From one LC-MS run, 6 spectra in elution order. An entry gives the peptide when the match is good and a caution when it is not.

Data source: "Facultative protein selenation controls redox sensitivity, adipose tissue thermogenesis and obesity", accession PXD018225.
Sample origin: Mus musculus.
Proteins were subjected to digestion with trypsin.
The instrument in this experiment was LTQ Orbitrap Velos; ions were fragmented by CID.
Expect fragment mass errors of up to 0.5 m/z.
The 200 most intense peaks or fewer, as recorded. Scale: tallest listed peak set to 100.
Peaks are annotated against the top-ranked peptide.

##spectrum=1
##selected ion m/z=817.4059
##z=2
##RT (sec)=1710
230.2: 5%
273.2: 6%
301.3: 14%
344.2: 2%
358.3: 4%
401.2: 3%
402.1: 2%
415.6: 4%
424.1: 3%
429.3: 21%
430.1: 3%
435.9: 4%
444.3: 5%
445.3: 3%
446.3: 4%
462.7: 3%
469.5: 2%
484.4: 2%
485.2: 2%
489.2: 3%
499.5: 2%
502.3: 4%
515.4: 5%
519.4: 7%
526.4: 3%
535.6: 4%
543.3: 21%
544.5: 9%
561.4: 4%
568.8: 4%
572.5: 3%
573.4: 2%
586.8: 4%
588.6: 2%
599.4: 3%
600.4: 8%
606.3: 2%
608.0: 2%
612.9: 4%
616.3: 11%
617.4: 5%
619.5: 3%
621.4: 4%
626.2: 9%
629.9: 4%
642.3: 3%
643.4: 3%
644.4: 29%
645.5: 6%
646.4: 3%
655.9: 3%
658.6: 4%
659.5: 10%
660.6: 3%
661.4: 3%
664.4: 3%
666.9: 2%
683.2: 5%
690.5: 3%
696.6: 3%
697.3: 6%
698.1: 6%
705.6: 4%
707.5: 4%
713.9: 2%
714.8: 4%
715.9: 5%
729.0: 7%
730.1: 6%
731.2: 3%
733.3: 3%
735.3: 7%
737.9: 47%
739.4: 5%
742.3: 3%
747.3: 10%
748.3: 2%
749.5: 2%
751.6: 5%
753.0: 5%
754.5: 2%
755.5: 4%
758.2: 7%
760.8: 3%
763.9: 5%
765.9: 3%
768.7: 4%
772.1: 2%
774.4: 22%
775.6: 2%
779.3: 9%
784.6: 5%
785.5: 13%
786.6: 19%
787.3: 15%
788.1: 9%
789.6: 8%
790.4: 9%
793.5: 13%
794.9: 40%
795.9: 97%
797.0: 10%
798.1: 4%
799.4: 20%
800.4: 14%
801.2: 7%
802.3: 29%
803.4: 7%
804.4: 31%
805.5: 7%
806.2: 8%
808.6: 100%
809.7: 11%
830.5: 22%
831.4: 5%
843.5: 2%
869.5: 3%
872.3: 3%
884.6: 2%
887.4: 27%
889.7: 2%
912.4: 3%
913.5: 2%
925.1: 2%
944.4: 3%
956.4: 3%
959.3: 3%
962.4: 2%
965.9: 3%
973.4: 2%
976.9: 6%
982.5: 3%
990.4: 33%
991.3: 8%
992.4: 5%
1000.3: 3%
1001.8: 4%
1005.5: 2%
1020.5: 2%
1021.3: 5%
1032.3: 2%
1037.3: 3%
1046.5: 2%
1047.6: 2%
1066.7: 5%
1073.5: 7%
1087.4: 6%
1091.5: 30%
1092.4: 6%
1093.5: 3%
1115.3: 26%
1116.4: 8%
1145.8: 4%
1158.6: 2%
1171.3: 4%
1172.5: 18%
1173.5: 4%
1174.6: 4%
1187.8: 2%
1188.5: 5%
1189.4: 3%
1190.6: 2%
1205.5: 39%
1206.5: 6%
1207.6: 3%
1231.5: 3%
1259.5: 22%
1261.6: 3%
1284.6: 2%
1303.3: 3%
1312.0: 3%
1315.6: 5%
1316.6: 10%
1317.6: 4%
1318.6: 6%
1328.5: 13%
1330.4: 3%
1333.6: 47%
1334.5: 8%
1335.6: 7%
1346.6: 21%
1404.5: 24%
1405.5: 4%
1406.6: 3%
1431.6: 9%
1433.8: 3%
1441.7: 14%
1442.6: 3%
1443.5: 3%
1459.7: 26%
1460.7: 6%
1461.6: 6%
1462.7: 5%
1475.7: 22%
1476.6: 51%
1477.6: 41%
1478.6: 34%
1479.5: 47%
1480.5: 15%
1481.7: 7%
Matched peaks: {"747.3": "y6", "804.4": "y7 +G", "990.4": "y8 +W", "1091.5": "y9 +T", "1205.5": "y10 +N", "1333.6": "y11 +Q", "301.3": "b1 +(tmt)-A", "429.3": "b2 +Q", "543.3": "b3 +N", "644.4": "b4 +T", "830.5": "b5 +W", "887.4": "b6 +G", "1172.5": "b8 +C(nem)G", "1259.5": "b9 +S", "1346.6": "b10 +S", "1459.7": "b11 +L", "787.3": "y7-NH3", "973.4": "y8-NH3", "1188.5": "y10-NH3", "1315.6": "y11-H2O", "1316.6": "y11-NH3", "1441.7": "b11-H2O", "273.2": "a1", "401.2": "a2", "616.3": "a4", "802.3": "a5", "808.6": "p-H2O²⁺", "430.1": "b2 13C", "544.5": "b3 13C", "645.5": "b4 13C", "748.3": "y6 13C", "788.1": "y7-NH3 13C", "805.5": "y7 13C", "831.4": "b5 13C", "991.3": "y8 13C", "1092.4": "y9 13C", "1173.5": "b8 13C", "1189.4": "y10-NH3 13C", "1206.5": "y10 13C", "1317.6": "y11-NH3 13C", "1334.5": "y11 13C", "1460.7": "b11 13C"}
Potential peptides:
#1 (tmt)-AQNTWGC(nem)GSSLR, probability 99%
Modifications: a TMT 6/10/11-plex tag on the N-terminus and N-ethylmaleimide on C7 | Theoretical neutral mass: 1632.7881 Da | Bond coverage: 10 of 11 | Protein: Prelamin-A/C (Lmna, P48678) | Organism: Mus musculus | Measured neutral mass: 1632.797 Da

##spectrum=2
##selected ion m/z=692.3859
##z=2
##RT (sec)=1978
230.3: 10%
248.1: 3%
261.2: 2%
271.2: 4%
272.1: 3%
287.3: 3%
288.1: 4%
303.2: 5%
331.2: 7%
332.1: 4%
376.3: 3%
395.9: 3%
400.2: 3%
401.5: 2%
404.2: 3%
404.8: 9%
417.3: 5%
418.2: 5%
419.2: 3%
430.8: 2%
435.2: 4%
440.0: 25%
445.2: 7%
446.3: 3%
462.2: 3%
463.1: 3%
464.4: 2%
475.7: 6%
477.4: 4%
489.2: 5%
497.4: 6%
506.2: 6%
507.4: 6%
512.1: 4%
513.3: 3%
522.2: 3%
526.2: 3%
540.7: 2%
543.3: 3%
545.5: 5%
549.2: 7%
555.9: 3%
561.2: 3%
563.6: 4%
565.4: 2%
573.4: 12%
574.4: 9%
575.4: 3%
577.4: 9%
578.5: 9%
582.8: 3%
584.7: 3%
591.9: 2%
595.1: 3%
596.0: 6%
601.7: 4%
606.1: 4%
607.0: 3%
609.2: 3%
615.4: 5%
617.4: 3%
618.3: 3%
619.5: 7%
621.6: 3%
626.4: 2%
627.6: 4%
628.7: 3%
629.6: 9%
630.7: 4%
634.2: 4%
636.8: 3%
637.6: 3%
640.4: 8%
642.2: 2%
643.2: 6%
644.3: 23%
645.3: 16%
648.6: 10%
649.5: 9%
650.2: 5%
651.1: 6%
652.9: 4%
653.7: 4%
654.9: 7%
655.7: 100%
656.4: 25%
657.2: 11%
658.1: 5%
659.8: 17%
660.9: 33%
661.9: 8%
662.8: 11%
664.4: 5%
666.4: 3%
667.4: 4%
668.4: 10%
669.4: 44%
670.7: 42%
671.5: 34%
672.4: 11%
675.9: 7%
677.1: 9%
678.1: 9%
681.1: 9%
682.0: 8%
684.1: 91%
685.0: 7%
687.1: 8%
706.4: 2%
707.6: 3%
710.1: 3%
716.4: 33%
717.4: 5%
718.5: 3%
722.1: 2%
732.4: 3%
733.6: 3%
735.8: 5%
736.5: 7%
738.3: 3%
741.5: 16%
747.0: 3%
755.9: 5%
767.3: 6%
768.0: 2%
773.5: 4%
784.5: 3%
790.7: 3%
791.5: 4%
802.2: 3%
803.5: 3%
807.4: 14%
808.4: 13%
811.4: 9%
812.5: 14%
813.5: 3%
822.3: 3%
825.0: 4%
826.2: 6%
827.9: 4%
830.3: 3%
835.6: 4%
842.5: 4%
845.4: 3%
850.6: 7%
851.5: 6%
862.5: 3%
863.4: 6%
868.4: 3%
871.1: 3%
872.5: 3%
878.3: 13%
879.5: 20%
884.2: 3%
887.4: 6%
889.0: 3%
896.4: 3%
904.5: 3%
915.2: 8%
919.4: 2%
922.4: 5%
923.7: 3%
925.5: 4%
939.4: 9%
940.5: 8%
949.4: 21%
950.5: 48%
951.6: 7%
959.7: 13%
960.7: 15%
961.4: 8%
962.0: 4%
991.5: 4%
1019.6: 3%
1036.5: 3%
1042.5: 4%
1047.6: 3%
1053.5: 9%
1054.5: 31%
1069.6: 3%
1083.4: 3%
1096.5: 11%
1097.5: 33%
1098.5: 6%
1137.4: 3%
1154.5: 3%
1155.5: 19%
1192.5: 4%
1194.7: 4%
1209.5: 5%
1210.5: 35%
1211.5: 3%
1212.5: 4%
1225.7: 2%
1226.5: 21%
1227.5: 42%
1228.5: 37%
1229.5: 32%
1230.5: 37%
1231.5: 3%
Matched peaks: {"288.1": "y2 +LR", "435.2": "y3 +F", "506.2": "y4 +A", "577.4": "y5 +A", "811.4": "y7 +AY", "939.4": "y8 +Q", "1053.5": "y9 +N", "331.2": "b1 +(tmt)-T", "445.2": "b2 +N", "573.4": "b3 +Q", "644.3": "b4 +A", "807.4": "b5 +Y", "878.3": "b6 +A", "949.4": "b7 +A", "1096.5": "b8 +F", "446.3": "b2 13C"}
Potential peptides:
#1 (tmt)-TNQAYAAFLR, probability 90%
Modifications: a TMT 6/10/11-plex tag on the N-terminus | Theoretical neutral mass: 1382.7509 Da | Bond coverage: 8 of 9 | Protein: Membrane-associated phosphatidylinositol transfer protein 1 (Pitpnm1, O35954) | Organism: Mus musculus | Measured neutral mass: 1382.757 Da

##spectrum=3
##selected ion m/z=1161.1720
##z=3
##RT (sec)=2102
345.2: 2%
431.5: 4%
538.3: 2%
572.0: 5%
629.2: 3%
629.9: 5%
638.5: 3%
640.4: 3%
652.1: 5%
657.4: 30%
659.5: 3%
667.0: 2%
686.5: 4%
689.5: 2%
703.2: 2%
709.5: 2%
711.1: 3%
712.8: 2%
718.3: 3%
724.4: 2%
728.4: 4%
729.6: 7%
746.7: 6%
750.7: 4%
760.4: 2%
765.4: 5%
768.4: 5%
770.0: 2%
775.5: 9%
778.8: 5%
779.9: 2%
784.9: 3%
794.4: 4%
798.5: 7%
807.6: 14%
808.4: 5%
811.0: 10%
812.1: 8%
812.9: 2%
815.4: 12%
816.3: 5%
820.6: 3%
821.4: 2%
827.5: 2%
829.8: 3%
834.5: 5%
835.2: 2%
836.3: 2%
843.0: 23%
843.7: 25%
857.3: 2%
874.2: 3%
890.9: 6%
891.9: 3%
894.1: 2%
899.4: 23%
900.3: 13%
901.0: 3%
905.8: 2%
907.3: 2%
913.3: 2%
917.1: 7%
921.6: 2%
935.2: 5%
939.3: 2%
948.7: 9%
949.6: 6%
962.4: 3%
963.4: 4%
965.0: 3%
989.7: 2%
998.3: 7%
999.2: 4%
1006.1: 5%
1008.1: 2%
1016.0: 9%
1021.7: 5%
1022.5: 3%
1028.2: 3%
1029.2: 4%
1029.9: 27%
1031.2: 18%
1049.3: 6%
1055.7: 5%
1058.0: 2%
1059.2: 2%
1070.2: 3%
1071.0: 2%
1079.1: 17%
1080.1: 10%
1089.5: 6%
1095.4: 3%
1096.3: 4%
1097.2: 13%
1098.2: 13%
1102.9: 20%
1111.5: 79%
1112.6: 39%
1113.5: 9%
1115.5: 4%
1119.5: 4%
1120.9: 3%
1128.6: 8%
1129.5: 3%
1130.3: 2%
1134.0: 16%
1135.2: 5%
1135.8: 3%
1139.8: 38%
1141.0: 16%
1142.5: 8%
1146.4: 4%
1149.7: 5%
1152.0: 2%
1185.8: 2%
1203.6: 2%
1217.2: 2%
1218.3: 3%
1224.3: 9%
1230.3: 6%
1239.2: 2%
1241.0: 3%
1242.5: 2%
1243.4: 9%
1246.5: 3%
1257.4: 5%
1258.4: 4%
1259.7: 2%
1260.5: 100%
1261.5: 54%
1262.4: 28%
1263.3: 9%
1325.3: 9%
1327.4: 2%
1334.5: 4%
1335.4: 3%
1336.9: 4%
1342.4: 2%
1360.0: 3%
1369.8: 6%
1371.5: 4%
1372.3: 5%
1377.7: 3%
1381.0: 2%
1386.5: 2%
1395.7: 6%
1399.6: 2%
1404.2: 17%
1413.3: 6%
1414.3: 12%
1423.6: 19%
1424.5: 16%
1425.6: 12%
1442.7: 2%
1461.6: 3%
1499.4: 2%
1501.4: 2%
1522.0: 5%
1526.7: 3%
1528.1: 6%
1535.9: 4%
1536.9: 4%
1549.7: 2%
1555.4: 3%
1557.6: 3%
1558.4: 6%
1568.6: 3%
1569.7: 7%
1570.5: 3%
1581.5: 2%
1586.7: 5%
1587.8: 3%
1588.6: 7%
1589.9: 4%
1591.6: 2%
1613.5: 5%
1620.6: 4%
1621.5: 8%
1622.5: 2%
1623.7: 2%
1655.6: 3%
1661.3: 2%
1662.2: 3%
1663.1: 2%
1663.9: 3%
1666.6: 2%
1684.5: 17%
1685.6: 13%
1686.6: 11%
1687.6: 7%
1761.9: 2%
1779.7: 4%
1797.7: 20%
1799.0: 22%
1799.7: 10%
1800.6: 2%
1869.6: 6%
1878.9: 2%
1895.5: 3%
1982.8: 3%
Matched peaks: {"657.4": "y5", "728.4": "y6 +A", "815.4": "y7 +S", "962.4": "y8 +F", "1260.5": "y11 +PNS", "1423.6": "y12 +Y", "1586.7": "y13 +Y", "1797.7": "y15 +PN", "899.4": "y15²⁺", "1982.8": "y18 +GGA", "345.2": "b1 +(tmt)-D", "1142.5": "b7", "1257.4": "b8 +D", "1371.5": "b9 +N", "807.6": "b12²⁺ +QGG", "1684.5": "b13 +A", "843.0": "b13²⁺", "948.7": "b15²⁺ +PN", "1029.9": "b16²⁺ +Y", "1111.5": "b17²⁺ +Y", "1243.4": "y11-NH3", "1325.3": "b21-H2O²⁺", "1404.2": "b23-H2O²⁺", "1102.9": "b17-NH3²⁺ or b17-H2O²⁺", "816.3": "y7 13C", "1258.4": "b8 13C", "1261.5": "y11 13C", "1424.5": "y12 13C", "1587.8": "y13 13C", "1685.6": "b13 13C"}
Potential peptides:
#1 (tmt)-DGPMC(nem)M(ox)HDNQGGAPNYYPNSFSAPEQQR, probability 65%
#2 (tmt)-DGPM(ox)C(nem)MHDNQGGAPNYYPNSFSAPEQQR, probability 35%
The site of the modification is ambiguous.
Protein: Catalase (Cat, P24270) | Organism: Mus musculus | Measured neutral mass: 3480.494 Da

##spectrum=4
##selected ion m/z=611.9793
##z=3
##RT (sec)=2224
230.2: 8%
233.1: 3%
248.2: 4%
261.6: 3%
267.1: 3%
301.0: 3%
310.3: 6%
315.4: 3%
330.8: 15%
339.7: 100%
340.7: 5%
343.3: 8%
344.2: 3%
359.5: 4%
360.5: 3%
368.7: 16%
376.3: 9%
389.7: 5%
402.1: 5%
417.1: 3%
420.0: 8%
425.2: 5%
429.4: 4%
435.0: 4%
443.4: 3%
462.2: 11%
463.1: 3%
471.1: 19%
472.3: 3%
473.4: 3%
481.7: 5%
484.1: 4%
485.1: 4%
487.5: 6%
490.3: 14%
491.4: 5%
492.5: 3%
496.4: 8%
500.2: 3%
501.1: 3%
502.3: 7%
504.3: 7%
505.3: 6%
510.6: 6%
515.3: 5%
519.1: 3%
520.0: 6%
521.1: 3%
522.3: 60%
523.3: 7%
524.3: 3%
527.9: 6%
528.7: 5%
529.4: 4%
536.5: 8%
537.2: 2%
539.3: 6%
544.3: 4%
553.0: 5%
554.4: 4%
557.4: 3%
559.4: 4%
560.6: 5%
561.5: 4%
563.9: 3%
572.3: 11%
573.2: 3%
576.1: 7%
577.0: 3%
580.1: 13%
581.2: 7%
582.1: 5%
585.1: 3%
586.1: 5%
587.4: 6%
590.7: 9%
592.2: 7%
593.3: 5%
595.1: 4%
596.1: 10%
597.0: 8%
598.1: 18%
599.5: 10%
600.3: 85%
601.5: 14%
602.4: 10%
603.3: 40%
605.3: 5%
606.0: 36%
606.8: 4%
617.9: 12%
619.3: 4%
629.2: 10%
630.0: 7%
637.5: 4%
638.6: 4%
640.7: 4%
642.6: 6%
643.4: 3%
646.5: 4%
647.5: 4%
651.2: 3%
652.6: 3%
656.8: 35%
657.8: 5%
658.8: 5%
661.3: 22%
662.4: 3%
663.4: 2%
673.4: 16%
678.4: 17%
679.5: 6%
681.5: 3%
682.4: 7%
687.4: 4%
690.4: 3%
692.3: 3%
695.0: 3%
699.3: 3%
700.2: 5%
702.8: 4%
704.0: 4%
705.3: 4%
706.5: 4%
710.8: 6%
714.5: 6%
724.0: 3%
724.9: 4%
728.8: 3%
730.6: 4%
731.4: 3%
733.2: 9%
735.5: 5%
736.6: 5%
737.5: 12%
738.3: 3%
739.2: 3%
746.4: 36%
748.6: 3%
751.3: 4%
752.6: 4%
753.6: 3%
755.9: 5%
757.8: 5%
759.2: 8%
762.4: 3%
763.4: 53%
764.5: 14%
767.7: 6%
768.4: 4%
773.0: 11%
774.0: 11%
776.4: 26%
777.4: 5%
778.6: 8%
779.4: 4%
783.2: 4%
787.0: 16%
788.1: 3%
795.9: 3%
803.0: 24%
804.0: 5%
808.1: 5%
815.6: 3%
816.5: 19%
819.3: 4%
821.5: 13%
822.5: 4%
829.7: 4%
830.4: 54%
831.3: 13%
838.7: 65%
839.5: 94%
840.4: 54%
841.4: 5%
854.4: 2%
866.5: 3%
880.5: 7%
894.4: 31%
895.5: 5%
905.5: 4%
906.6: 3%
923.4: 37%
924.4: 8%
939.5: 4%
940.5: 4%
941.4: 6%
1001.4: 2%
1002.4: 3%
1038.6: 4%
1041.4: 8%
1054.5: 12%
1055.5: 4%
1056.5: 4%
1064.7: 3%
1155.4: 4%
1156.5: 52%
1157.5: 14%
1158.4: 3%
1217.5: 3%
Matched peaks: {"425.2": "y3 +YSR", "522.3": "y4 +P", "678.4": "y5 +R", "339.7": "y5²⁺", "617.9": "y9²⁺", "746.4": "y11²⁺ +QE", "343.3": "b1 +(tmt)-L", "600.3": "b3 +QE", "763.4": "b4 +Y", "894.4": "b5 +M", "1041.4": "b6 +F", "1156.5": "b7 +D", "656.8": "b8²⁺ +R", "787.0": "b10²⁺ +PY", "830.4": "b11²⁺ +S", "661.3": "y5-NH3", "776.4": "y6-NH3", "1054.5": "y8-NH3", "673.4": "y10-H2O²⁺", "737.5": "y11-H2O²⁺", "821.5": "b11-H2O²⁺", "572.3": "a3", "471.1": "y7²⁺ or b2", "606.0": "p-H2O³⁺", "523.3": "y4 13C", "601.5": "b3 13C", "662.4": "y5-NH3 13C", "679.5": "y5 13C", "764.5": "b4 13C", "777.4": "y6-NH3 13C", "895.5": "b5 13C", "1055.5": "y8-NH3 13C", "1157.5": "b7 13C"}
Potential peptides:
#1 (tmt)-LQEYMFDRPYSR, probability 99%
Modifications: a TMT 6/10/11-plex tag on the N-terminus | Theoretical neutral mass: 1832.9082 Da | Bond coverage: 10 of 11 | Protein: Metalloendopeptidase OMA1, mitochondrial (Oma1, Q9D8H7) | Organism: Mus musculus | Measured neutral mass: 1832.916 Da

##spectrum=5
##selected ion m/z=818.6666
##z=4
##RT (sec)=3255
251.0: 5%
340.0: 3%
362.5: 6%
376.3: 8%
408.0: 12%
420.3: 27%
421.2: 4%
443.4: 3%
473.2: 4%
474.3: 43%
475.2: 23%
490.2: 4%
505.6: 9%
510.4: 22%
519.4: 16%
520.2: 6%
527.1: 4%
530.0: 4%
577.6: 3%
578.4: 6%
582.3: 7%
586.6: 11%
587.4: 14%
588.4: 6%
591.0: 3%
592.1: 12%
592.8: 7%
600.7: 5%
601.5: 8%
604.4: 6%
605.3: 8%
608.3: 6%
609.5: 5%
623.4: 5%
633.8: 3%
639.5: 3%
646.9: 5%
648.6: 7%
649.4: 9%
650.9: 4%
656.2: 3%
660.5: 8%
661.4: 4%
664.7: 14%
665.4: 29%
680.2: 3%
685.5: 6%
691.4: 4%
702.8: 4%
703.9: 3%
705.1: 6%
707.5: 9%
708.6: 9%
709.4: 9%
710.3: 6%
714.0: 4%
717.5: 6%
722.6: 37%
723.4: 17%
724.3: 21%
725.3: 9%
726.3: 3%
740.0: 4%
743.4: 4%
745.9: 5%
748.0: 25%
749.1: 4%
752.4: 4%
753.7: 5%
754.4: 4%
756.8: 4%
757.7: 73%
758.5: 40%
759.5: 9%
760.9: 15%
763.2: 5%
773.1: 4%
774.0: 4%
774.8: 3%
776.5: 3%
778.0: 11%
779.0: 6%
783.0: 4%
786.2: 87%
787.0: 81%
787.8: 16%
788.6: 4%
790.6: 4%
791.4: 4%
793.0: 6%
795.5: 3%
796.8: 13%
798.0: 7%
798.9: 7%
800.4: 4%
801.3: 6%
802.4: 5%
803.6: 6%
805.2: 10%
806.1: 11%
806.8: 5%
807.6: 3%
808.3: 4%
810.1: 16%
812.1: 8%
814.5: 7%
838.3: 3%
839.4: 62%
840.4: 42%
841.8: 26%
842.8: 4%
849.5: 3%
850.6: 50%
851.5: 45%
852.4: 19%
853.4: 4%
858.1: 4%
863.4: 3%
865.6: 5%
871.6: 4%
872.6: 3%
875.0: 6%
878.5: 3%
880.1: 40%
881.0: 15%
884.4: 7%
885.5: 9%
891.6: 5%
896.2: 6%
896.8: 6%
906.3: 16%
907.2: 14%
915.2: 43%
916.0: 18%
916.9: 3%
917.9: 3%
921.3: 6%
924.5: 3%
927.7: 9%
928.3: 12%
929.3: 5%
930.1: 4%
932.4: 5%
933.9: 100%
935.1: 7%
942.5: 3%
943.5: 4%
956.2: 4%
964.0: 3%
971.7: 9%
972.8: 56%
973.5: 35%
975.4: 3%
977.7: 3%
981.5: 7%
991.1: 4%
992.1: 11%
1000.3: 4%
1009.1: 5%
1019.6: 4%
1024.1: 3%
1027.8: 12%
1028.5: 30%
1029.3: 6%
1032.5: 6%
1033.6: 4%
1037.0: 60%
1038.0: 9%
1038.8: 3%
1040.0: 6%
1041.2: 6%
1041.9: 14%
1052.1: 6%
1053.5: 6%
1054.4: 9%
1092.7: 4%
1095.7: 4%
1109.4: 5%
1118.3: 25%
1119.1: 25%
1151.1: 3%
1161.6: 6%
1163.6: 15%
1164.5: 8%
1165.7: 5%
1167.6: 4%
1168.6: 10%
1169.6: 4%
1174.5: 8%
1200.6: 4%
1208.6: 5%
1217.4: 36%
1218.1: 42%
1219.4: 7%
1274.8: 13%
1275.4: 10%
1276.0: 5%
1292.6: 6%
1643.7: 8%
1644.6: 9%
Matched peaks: {"623.4": "y4", "752.4": "y5 +E", "660.5": "y8²⁺ +PK(tmt)L", "757.7": "y10²⁺ +PP", "786.2": "y11²⁺ +G", "850.6": "y12²⁺ +E", "915.2": "y13²⁺ +E", "972.8": "y14²⁺ +D", "1037.0": "y15²⁺ +Q", "1118.3": "y16²⁺ +Y", "1168.6": "y17²⁺ +T", "1217.4": "y18²⁺ +P", "1274.8": "y19²⁺ +D", "933.9": "y21³⁺ +IH", "474.3": "b2 +(tmt)-ED", "587.4": "b3 +I", "724.3": "b4 +H", "839.4": "b5 +D", "420.3": "b5²⁺", "519.4": "b7²⁺ +PT", "1200.6": "b8 +Y", "722.6": "b10²⁺ +QD", "880.1": "b13²⁺ +EEG", "928.3": "b14²⁺ +P", "605.3": "y4-H2O", "588.4": "b3 13C", "725.3": "b4 13C", "840.4": "b5 13C"}
Potential peptides:
#1 (tmt)-EDIHDPTYQDEEGPPPK(tmt)LEYVWR, probability 99%
Modifications: a TMT 6/10/11-plex tag on the N-terminus and a TMT 6/10/11-plex tag on K17 | Theoretical neutral mass: 3270.6239 Da | Bond coverage: 16 of 22 | Protein: Acyl-CoA desaturase 1 (Scd1, P13516) | Organism: Mus musculus | Measured neutral mass: 3270.637 Da

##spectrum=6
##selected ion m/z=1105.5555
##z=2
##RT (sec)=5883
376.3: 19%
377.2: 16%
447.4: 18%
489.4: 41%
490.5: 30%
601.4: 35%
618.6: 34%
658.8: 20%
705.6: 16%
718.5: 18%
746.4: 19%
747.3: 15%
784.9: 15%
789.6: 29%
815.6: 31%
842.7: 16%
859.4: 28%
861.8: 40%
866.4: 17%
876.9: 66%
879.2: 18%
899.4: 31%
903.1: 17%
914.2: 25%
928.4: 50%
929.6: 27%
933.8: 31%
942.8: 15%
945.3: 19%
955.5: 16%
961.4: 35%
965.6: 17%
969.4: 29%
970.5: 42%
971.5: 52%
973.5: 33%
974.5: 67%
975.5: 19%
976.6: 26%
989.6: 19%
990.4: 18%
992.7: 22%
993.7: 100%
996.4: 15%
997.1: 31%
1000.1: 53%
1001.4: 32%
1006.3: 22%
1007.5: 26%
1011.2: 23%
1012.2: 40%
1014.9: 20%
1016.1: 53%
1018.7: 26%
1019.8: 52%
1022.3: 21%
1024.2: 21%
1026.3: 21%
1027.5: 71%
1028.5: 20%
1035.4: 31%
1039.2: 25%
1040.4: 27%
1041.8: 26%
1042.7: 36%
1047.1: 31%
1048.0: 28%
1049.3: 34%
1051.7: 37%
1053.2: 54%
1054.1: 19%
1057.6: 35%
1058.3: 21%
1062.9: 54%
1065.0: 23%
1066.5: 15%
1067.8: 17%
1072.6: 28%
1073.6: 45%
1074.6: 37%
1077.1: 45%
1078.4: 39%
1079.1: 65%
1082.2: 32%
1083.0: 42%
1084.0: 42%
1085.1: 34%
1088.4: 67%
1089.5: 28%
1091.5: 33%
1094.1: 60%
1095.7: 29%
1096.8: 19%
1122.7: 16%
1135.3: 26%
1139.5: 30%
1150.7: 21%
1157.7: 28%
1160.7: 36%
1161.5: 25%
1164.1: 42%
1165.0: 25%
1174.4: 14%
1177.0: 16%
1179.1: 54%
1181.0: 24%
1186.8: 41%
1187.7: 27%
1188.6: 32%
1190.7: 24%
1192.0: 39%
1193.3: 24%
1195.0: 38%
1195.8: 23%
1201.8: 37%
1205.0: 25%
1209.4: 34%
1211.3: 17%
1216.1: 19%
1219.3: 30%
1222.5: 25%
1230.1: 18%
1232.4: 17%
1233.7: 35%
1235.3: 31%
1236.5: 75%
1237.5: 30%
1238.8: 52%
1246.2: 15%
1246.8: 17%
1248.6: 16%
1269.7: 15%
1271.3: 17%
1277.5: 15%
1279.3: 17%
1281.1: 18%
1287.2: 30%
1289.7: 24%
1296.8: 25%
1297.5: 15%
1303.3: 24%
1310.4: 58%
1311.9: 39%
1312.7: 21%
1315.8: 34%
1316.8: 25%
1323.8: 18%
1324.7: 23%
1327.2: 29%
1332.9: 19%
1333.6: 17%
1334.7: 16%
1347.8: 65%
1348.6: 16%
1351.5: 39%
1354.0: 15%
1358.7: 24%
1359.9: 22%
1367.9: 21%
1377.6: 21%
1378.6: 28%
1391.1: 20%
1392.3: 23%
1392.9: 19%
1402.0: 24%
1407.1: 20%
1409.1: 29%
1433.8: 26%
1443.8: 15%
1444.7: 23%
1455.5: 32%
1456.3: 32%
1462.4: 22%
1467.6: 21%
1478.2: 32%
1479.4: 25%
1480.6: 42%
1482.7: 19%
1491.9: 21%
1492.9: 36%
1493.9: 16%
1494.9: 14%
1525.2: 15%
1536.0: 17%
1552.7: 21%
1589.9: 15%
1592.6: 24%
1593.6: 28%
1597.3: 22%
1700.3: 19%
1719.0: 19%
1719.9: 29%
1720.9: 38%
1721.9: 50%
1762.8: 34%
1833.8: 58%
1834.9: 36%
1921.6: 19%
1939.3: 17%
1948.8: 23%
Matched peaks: {"489.4": "y9²⁺", "1236.5": "y11 +MQ", "1351.5": "y12 +D", "1592.6": "y14 +LQ", "1762.8": "y16 +GL", "1833.8": "y17 +A", "859.4": "b6", "974.5": "b7 +D", "1233.7": "b9 +MQ", "1332.9": "b10 +V", "1433.8": "b11 +T", "1589.9": "b13 +GV", "1719.0": "b14 +E", "1948.8": "b16 +DD", "377.2": "b1 or y3", "975.5": "b7 13C", "1237.5": "y11 13C", "1593.6": "y14 13C", "1834.9": "y17 13C"}
Potential peptides:
#1 (tmt)-FAGLLQDMQVTGVEDDSR, probability 90%
Modifications: a TMT 6/10/11-plex tag on the N-terminus | Theoretical neutral mass: 2209.0888 Da | Bond coverage: 11 of 17 | Protein: Protein CLEC16A (Clec16a, Q80U30) | Organism: Mus musculus | Measured neutral mass: 2209.096 Da